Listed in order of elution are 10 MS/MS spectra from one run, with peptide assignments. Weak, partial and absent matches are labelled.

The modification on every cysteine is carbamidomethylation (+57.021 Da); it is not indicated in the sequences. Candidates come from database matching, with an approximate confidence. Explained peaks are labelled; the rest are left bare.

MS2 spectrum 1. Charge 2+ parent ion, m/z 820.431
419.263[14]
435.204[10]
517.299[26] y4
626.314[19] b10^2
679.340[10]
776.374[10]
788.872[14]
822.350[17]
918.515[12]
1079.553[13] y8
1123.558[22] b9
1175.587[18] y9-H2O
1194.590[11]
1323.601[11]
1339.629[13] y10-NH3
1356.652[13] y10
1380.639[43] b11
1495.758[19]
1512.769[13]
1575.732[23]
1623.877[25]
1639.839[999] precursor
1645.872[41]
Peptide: AVLYNYRQN[Deamidated]QELK (confidence 0.65); or AVLYNYRQ[Deamidated]NQELK (confidence 0.15)
Same sequence; the site is what is uncertain.

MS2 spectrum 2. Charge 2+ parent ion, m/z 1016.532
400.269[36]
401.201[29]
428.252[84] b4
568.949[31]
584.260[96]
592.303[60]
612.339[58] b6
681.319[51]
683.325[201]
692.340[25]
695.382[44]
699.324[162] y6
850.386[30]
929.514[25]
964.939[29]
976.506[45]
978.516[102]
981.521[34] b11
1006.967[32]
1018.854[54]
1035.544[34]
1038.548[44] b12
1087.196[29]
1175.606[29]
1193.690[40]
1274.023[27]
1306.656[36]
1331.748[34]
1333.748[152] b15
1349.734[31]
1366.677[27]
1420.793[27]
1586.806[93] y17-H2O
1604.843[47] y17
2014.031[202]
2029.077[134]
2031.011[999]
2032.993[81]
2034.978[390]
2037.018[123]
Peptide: TVVQPSVGAAAGPVVPPCP[Oxidation]GR (confidence 0.25)

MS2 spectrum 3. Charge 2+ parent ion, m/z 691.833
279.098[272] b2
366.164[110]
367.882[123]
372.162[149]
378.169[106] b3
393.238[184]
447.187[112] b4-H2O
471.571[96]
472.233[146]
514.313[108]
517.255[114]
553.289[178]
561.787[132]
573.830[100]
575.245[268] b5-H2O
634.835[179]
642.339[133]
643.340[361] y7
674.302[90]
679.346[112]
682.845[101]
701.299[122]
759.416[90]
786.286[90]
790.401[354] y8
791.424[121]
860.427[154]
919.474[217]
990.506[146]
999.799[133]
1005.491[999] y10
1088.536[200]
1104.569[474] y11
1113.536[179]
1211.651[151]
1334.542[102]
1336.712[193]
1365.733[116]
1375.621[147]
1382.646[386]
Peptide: DYVSQFEGS[Dehydrated]ALGK (confidence 0.20); or DYVSQFE[Dehydrated]GSALGK (confidence 0.15)
Same sequence; the site is what is uncertain.

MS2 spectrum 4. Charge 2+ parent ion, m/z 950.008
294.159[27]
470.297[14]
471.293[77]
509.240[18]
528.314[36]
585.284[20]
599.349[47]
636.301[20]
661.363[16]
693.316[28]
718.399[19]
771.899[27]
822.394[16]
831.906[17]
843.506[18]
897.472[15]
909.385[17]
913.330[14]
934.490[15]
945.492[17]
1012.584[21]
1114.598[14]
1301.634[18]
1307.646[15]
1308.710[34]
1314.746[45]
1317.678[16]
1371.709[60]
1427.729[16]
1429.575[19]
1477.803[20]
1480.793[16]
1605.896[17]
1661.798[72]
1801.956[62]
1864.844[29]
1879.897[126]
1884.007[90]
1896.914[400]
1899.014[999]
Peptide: unassigned

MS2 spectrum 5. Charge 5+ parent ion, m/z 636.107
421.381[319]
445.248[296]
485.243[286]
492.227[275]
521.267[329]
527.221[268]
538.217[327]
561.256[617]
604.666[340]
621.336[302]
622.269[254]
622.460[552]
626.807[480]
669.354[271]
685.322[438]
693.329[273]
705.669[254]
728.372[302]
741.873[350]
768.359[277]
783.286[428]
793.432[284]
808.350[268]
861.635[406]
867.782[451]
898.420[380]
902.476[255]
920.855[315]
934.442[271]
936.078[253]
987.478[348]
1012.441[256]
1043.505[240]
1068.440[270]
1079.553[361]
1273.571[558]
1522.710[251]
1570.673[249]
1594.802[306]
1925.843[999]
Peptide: unknown

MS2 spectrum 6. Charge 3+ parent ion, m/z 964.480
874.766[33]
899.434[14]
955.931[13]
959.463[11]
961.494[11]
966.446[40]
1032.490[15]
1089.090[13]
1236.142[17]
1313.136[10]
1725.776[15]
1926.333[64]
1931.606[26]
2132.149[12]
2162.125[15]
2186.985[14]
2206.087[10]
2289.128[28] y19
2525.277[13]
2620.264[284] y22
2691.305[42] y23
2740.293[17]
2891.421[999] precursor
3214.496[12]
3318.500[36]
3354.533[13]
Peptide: SLAPYAQDTQEKLN[Deamidated]HQLEGLTFQMK (confidence 0.20); or SLAPYAQ[Deamidated]DTQEKLNHQLEGLTFQMK (confidence 0.05); or SLAPYAQDTQEKLNHQ[Deamidated]LEGLTFQMK (confidence 0.05); or SLAPYAQDTQ[Deamidated]EKLNHQLEGLTFQMK (confidence 0.05)
Same sequence; the site is what is uncertain.

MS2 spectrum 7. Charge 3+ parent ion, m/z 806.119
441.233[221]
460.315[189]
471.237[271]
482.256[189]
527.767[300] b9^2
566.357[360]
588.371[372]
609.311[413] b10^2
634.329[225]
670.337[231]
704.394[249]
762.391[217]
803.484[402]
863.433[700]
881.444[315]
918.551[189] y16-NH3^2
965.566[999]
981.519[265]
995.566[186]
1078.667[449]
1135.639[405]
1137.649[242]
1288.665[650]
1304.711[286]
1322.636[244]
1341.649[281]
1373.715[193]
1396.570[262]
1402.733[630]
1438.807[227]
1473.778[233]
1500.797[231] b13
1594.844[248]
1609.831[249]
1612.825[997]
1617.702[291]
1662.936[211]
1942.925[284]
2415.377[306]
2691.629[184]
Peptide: DDFKGLQHLYALVLVNNKISK picked at isotope +1 (confidence 0.20); or DDFKGLQHLYALVLVNN[Deamidated]KISK (confidence 0.10); or DDFKGLQHLYALVLVN[Deamidated]NKISK (confidence 0.05)

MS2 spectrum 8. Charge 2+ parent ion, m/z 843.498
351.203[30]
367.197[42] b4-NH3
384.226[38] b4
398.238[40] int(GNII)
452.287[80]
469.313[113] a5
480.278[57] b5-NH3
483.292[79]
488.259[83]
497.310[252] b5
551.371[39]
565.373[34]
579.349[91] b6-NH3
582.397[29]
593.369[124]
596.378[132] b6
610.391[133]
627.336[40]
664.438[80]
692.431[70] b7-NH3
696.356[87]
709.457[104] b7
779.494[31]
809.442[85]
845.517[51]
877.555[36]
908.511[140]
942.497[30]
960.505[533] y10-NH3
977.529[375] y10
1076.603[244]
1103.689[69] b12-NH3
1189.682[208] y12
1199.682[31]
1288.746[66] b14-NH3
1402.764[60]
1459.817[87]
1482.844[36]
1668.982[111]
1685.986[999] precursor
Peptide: VGNIIVLIVAGAGQFSK (confidence 0.65)

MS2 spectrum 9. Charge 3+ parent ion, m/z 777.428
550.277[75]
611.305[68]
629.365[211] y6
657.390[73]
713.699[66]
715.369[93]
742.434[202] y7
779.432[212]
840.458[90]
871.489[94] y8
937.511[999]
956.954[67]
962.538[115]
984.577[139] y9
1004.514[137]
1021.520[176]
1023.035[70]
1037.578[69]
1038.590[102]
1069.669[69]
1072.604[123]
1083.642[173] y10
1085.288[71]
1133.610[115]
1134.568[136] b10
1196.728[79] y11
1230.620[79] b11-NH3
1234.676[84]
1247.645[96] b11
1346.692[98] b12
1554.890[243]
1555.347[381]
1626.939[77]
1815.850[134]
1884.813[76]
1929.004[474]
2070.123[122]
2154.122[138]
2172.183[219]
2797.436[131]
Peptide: KVTFN[Deamidated]GLNQMIVIELGTNPLK (confidence 0.70); or KVTFNGLN[Deamidated]QMIVIELGTNPLK (confidence 0.15)
Same sequence; the site is what is uncertain.

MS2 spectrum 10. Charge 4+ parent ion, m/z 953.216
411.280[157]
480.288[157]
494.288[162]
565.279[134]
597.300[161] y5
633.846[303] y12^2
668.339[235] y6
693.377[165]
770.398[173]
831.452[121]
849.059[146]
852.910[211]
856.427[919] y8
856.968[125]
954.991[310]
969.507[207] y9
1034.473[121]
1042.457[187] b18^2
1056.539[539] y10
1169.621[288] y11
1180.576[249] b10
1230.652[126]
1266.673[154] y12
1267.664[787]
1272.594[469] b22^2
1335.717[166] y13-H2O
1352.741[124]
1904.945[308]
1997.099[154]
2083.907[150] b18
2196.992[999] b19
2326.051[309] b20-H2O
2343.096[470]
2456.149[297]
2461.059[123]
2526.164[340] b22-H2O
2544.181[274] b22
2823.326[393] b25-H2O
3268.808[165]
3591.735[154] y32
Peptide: FATTFYQHLADSKNDNDN[Deamidated]IFLSPLSISTAFAMTK (confidence 0.35); or FATTFYQHLADSKNDN[Deamidated]DNIFLSPLSISTAFAMTK (confidence 0.25); or FATTFYQHLADSKN[Deamidated]DNDNIFLSPLSISTAFAMTK (confidence 0.25)
Same sequence; the site is what is uncertain.

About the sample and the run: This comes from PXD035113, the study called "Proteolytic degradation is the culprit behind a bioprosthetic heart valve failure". Species of origin: Homo sapiens. The digestion used trypsin. Instrument: maXis.